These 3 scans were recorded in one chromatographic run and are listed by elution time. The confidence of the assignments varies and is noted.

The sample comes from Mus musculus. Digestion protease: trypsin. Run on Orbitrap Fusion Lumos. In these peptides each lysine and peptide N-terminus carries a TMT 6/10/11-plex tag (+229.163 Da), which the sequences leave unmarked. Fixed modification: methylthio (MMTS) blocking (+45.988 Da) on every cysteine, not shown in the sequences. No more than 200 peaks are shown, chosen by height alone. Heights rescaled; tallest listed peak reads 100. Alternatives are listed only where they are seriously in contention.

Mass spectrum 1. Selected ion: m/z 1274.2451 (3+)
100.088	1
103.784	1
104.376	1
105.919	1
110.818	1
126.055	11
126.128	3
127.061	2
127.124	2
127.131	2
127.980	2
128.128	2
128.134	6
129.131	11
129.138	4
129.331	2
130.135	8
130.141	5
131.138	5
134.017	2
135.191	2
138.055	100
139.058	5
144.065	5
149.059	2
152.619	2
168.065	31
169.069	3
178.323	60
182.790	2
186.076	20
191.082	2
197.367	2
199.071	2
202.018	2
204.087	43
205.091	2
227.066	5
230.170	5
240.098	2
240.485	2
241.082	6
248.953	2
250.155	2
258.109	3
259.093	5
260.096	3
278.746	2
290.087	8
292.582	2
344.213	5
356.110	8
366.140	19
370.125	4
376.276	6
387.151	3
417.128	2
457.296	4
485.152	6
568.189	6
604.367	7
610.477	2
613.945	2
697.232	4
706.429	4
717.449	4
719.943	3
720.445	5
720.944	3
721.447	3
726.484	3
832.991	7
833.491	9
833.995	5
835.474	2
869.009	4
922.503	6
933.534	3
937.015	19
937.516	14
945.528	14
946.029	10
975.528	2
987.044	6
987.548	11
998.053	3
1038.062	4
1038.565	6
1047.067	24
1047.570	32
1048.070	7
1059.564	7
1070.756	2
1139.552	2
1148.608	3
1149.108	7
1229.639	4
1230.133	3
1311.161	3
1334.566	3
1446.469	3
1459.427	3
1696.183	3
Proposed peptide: NLFLNHSETASAK, glycosylated (about 1931 Da of glycan, composition uncertain), 0.90
Explained peaks: 376.276 [y1] | 706.429 [y5] | 835.474 [y6] | 922.503 [y7] | 1059.564 [y8] | 344.213 [b1] | 457.296 [b2] | 604.367 [b3] | 717.449 [b4] | 138.055 [oxonium HexNAc fragment] | 144.065 [oxonium HexNAc fragment] | 168.065 [oxonium HexNAc-2H2O] | 186.076 [oxonium HexNAc-H2O] | 204.087 [oxonium HexNAc] | 366.140 [oxonium HexHexNAc] | 945.528 [Y0²⁺] | 1047.067 [Y1²⁺] | 1148.608 [Y2²⁺] | 1229.639 [Y3²⁺] | 230.170 [tag ion] | 126.128 [reporter ion] | 127.124 [reporter ion] | 127.131 [reporter ion] | 128.128 [reporter ion] | 128.134 [reporter ion] | 129.131 [reporter ion] | 129.138 [reporter ion] | 130.135 [reporter ion] | 130.141 [reporter ion] | 131.138 [reporter ion] | 139.058 [oxonium HexNAc fragment isotope] | 169.069 [oxonium HexNAc-2H2O isotope] | 205.091 [oxonium HexNAc isotope] | 946.029 [Y0²⁺ isotope] | 1047.570 [Y1²⁺ isotope] | 1048.070 [Y1²⁺ 2nd isotope] | 1149.108 [Y2²⁺ isotope] | 1230.133 [Y3²⁺ isotope]

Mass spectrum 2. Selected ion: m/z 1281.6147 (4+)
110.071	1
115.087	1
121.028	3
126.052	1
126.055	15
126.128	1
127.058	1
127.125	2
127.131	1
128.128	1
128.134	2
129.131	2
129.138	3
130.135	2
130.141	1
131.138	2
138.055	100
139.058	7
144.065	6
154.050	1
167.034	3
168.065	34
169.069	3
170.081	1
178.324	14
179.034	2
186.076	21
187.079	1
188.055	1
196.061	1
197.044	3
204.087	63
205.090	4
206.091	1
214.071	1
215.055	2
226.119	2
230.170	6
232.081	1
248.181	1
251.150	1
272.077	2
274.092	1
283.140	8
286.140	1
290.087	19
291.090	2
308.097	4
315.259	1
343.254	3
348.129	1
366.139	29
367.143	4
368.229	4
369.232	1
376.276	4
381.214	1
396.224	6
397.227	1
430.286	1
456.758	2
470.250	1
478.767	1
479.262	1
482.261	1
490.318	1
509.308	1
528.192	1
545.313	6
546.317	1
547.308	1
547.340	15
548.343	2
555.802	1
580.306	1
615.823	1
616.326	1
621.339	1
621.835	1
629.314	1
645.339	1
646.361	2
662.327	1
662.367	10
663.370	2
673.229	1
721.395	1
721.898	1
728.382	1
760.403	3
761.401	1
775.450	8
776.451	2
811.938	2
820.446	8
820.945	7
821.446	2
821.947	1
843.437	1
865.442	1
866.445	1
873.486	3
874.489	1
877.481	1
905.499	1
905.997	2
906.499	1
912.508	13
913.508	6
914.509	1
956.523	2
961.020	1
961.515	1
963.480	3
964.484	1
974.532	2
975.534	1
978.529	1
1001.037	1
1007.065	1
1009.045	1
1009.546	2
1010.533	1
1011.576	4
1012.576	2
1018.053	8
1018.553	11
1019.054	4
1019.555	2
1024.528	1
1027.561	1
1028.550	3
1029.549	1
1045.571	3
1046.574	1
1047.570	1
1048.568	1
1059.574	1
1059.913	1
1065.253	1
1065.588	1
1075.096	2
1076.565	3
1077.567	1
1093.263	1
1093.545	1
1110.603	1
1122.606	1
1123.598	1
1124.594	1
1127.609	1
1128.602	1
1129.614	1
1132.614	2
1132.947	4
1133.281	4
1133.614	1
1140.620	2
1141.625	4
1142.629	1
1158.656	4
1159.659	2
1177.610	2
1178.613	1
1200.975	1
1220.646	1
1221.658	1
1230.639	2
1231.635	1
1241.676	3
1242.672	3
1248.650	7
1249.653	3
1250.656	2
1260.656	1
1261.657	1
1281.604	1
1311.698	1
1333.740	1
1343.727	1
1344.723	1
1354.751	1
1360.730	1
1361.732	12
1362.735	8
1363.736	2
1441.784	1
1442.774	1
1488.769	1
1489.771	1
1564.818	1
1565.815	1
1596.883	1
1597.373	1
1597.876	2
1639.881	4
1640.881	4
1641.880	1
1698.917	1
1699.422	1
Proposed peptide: not identified

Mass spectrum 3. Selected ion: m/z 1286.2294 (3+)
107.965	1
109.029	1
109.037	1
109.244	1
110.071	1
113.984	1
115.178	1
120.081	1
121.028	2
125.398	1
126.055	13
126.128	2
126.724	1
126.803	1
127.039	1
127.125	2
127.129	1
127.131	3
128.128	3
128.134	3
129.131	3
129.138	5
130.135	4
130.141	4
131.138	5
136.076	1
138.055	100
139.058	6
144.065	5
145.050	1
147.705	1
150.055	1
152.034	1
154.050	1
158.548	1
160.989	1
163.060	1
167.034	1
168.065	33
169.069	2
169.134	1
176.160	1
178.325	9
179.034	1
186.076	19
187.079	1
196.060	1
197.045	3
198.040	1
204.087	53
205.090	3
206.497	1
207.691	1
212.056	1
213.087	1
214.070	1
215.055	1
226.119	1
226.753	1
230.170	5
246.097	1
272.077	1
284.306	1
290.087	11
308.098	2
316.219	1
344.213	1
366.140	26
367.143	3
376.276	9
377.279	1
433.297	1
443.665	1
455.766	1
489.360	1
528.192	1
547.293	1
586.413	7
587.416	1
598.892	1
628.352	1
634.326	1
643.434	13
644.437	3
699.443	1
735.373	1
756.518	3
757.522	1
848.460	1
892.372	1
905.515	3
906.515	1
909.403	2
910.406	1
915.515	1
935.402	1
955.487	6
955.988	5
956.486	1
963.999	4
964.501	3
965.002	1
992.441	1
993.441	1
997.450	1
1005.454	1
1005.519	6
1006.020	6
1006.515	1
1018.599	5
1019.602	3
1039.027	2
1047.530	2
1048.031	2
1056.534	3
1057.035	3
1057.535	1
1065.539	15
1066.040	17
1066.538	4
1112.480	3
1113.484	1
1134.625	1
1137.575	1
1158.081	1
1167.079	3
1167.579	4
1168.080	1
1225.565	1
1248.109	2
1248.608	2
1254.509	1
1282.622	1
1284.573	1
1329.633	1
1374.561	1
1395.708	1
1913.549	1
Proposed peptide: N(+1929.67)STLCDLCIGPLK, 0.90
Explained peaks: 376.276 [y1] | 586.413 [y3] | 643.434 [y4] | 756.518 [y5] | 905.515 [y6] | 1018.599 [y7] | 1395.708 [y10] | 344.213 [b1] | 909.403 [b6] | 138.055 [oxonium HexNAc fragment] | 144.065 [oxonium HexNAc fragment] | 168.065 [oxonium HexNAc-2H2O] | 186.076 [oxonium HexNAc-H2O] | 204.087 [oxonium HexNAc] | 290.087 [oxonium NeuGc-H2O] | 308.098 [oxonium NeuGc] | 366.140 [oxonium HexHexNAc] | 528.192 [oxonium Hex2HexNAc] | 963.999 [Y0²⁺] | 1065.539 [Y1²⁺] | 1167.079 [Y2²⁺] | 1248.109 [Y3²⁺] | 230.170 [tag ion] | 126.128 [reporter ion] | 127.125 [reporter ion] | 127.129 [reporter ion] | 127.131 [reporter ion] | 128.128 [reporter ion] | 128.134 [reporter ion] | 129.131 [reporter ion] | 129.138 [reporter ion] | 130.135 [reporter ion] | 130.141 [reporter ion] | 131.138 [reporter ion] | 139.058 [oxonium HexNAc fragment isotope] | 169.069 [oxonium HexNAc-2H2O isotope] | 187.079 [oxonium HexNAc-H2O isotope] | 205.090 [oxonium HexNAc isotope] | 367.143 [oxonium HexHexNAc isotope] | 377.279 [y1 isotope] | 587.416 [y3 isotope] | 644.437 [y4 isotope] | 757.522 [y5 isotope] | 906.515 [y6 isotope] | 910.406 [b6 isotope] | 964.501 [Y0²⁺ isotope] | 965.002 [Y0²⁺ 2nd isotope] | 1019.602 [y7 isotope] | 1066.040 [Y1²⁺ isotope] | 1066.538 [Y1²⁺ 2nd isotope] | 1167.579 [Y2²⁺ isotope] | 1168.080 [Y2²⁺ 2nd isotope] | 1248.608 [Y3²⁺ isotope]